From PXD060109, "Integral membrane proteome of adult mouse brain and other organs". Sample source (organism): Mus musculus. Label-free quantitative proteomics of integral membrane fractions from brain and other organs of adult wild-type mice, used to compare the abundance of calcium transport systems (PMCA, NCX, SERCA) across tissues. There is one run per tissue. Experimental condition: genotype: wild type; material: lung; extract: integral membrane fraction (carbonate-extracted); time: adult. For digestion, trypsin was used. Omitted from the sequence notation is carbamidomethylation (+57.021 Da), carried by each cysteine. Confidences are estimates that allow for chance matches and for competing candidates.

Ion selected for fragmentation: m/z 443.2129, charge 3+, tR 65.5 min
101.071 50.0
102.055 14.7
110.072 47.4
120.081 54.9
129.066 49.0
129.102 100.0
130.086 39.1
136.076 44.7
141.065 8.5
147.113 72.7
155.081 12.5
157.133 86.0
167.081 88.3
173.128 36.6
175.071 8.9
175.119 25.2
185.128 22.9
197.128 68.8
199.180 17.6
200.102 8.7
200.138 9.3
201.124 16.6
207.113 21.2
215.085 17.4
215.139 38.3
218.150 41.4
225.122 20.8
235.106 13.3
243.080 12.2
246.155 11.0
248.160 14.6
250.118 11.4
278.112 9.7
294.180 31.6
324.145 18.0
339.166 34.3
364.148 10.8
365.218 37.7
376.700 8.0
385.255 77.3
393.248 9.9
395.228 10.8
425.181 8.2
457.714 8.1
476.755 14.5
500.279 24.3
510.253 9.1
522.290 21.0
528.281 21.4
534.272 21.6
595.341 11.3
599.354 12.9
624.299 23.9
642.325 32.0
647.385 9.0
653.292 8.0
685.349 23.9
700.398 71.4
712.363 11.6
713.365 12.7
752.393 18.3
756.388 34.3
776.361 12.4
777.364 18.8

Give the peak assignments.
y1-H2O: 129.102
y1: 147.113
imm(F): 120.081
y1-NH3: 130.086
y5: 624.299
y9++: 534.272
y6: 752.393
a1: 102.055
y2: 248.160
y8++: 476.755
b2-H2O: 243.080
y3: 395.228
y4: 510.253
y6++: 376.700

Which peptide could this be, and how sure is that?
EMDSLKNDFTK
Probability: 0.99
Likely also present: AITVDPIR [z=2] - y1 175.119, b2 185.128, y3 385.255, y4 500.279, y5 599.354, y6 700.398